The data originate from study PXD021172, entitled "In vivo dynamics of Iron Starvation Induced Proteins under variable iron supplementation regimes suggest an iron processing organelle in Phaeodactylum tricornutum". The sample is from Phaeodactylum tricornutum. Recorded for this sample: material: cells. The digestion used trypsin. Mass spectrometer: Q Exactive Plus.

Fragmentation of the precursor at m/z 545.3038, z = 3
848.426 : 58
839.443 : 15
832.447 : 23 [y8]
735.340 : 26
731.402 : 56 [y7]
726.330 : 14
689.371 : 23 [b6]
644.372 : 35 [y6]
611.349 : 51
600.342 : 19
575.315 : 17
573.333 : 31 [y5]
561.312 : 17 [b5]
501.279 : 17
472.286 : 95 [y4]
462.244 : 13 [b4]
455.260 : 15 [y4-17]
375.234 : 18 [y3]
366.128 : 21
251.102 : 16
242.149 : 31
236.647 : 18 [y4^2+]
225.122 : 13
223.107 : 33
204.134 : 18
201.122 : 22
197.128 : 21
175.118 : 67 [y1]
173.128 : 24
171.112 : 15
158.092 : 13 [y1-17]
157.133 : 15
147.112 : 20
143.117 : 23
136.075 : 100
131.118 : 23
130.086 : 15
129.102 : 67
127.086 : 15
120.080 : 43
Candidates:
- NPIHVQLTSATPSIR, 0.99
Modified residues: none
Theoretical neutral mass: 1632.8948 Da
Precursor error: -3.2 ppm
Share of listed intensity explained: 36%
Bond coverage: 10 of 14
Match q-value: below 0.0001
Protein: AAA+ ATPase domain-containing protein (PTTT1_LOCUS16708, A0A8J9X1F7)
Position in protein: 10-24